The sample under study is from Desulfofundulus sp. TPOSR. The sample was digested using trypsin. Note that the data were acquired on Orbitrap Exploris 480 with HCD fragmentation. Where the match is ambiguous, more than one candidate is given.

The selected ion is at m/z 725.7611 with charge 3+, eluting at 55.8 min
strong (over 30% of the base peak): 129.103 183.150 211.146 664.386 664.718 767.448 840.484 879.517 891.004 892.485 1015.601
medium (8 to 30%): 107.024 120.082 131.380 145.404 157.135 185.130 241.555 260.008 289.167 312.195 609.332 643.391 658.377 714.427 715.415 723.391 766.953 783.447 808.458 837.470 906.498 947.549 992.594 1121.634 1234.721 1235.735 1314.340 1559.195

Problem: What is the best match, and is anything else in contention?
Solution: {"LAPLTFAQVIELAAKYTVAR": "secure, 99%"}

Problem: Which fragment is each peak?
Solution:
* 120.08 = imm. F
* 157.14 = a2
* 183.15 = internal PL-CO
* 185.13 = b2
* 211.15 = internal PL
* 312.20 = internal PLT
* 609.33 = y5
* 643.39 = b6
* 664.39 = y18 3+
* 664.72 = y18 3+ M+1
* 714.43 = b7
* 766.95 = y14 2+
* 767.45 = y14 2+ M+1
* 808.46 = y7
* 840.48 = y15 2+
* 879.52 = y8
* 891.00 = y16 2+
* 947.55 = y17 2+
* 992.59 = y9
* 1121.63 = y10
* 1234.72 = y11